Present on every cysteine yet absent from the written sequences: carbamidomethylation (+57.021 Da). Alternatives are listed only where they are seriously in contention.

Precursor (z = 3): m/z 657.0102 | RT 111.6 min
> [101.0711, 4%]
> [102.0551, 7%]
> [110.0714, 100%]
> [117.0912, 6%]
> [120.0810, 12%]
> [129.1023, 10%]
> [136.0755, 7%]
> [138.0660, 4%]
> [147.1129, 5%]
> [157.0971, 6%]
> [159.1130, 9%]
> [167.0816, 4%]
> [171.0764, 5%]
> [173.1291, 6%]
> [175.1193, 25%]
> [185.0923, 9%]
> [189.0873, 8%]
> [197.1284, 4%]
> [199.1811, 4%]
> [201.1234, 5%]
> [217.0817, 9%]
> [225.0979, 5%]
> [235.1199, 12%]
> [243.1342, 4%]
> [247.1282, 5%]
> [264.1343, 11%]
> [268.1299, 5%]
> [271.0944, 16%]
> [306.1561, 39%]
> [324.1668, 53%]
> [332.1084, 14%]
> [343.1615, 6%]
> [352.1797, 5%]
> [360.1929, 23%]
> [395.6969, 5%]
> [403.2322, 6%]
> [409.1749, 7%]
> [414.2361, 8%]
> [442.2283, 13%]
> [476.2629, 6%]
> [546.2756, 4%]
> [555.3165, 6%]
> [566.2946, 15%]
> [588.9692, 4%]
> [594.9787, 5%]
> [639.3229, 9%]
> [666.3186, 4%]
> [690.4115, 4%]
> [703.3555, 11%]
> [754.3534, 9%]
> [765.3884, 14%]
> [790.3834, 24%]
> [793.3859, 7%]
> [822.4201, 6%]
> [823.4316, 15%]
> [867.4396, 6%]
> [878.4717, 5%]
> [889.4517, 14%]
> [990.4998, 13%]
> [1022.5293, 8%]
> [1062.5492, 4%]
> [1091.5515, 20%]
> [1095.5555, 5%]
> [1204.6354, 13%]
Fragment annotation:
| m/z | ion |
|---|---|
| 175.1193 | y1+ |
| 403.2322 | y3+ |
| 566.2946 | y4+ |
| 703.3555 | y5+ |
| 352.1797 | y5++ |
| 790.3834 | y6+ |
| 395.6969 | y6++ |
| 889.4517 | y7+ |
| 990.4998 | y8+ |
| 1091.5515 | y9+ |
| 546.2756 | y9++ |
| 1204.6354 | y10+ |
| 823.4316 | y15++ |
| 594.9787 | y16+++ |
| 324.1668 | b3+ |
| 666.3186 | b7+ |
| 765.3884 | b8+ |
| 878.4717 | b9+ |
| 306.1561 | b3-H2O+ |
| 1062.5492 | b11-H2O+ |
| 159.1130 | a2+ |
| 129.1023 | internal GV-CO |
| 157.0971 | internal GV |
| 167.0816 | internal PS-H2O |
| 171.0764 | internal ST-H2O |
| 173.1291 | internal TV-CO |
| 185.0923 | internal PS |
| 189.0873 | internal ST |
| 201.1234 | internal TV |
| 225.0979 | internal SH |
| 235.1199 | internal HP |
| 343.1615 | internal PSTG |
| 442.2283 | internal PSTGV |
| 555.3165 | internal PSTGVI |
| 110.0714 | Imm-H |
| 136.0755 | Imm-Y |
Interpretation: SVHPSTGVITTVSHYLDR (99%)
Mods: none
Formula: C86H137N25O28
Theoretical neutral mass: 1968.0065 Da
Precursor mass error: +1.2 ppm
Intensity explained: 70%
Neutral mass: 1968.009 Da
Termini: one end was not made by the enzyme
Order not shown by the fragments: S1-V2, P4-G7, L16-D17

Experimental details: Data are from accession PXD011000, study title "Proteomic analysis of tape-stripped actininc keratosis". The material is from Homo sapiens. Conditions of this sample: material: skin stratum corneum (tape strip); clinical group: actinic keratosis lesion. Digest: trypsin. Spectra were acquired by HCD fragmentation; the instrument was Q Exactive.